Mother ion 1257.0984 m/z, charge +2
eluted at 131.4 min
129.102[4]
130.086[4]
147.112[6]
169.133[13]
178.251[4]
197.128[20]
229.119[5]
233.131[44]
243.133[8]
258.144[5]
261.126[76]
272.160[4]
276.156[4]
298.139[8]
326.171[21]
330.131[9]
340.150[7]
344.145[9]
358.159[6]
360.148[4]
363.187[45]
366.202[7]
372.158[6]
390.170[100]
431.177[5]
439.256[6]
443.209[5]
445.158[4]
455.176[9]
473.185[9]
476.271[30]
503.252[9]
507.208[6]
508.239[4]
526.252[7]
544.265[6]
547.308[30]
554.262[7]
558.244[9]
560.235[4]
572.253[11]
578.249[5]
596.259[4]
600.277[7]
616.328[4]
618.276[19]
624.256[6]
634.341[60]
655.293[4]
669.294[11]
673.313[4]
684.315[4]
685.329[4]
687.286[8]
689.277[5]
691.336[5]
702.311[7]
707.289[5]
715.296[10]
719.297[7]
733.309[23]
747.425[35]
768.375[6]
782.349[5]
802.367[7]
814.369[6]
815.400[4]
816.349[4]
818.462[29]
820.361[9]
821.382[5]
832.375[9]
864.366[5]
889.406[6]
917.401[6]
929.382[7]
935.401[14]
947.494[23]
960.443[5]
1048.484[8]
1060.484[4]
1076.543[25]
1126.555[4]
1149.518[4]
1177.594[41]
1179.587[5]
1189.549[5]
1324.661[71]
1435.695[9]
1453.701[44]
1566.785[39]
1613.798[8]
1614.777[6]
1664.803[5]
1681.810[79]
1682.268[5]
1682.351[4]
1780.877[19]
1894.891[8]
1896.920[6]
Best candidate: M[Oxidation]LELDDVDLEFTEEALSAISEK, 0.99
Modifications: oxidation on M1
Error: +1.8 ppm
Share of listed intensity explained: 77%
Bond coverage: 20 of 21
Neutral mass: 2512.182 Da
Ions assigned:
* 147.112 = y(1) +K
* 276.156 = y(2) +E
* 363.187 = y(3) +S
* 476.271 = y(4) +I
* 547.308 = y(5) +A
* 634.341 = y(6) +S
* 747.425 = y(7) +L
* 818.462 = y(8) +A
* 947.494 = y(9) +E
* 1076.543 = y(10) +E
* 1177.594 = y(11) +T
* 1324.661 = y(12) +F
* 1453.701 = y(13) +E
* 1566.785 = y(14) +L
* 1681.810 = y(15) +D
* 1780.877 = y(16) +V
* 261.126 = b(2) +M[Oxidation]L
* 390.170 = b(3) +E
* 503.252 = b(4) +L
* 618.276 = b(5) +D
* 733.309 = b(6) +D
* 832.375 = b(7) +V
* 1060.484 = b(9) +DL
* 129.102 = y(1)-18
* 130.086 = y(1)-17
* 258.144 = y(2)-18
* 616.328 = y(6)-18
* 1435.695 = y(13)-18
* 1664.803 = y(15)-17
* 197.128 = b(2)-64
* 326.171 = b(3)-64
* 372.158 = b(3)-18
* 439.256 = b(4)-64
* 600.277 = b(5)-18
* 715.296 = b(6)-18
* 768.375 = b(7)-64
* 814.369 = b(7)-18
* 929.382 = b(8)-18
* 233.131 = a(2)
* 229.119 = int LD
* 243.133 = int LE
* 272.160 = int ALS
* 330.131 = int DDV
* 340.150 = int ELD-18
* 344.145 = int LDD
* 358.159 = int ELD
* 431.177 = int TEEA
* 445.158 = int DDVD
* 473.185 = int ELDD
* 507.208 = int EFTE

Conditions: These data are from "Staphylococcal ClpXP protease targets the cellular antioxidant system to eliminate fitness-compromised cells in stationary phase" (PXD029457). The sample was prepared from Staphylococcus aureus. 100 µg protein reduced (DTT), alkylated (iodoacetamide), trypsin digested, C18 cleaned; 500 ng on 50 cm PepMap C18 nanoLC, 155 min gradient; Orbitrap Fusion Lumos DDA, HCD, MS1 120k, MS2 30k. The peptides come from proteins digested with trypsin. These spectra were measured on Orbitrap Fusion Lumos.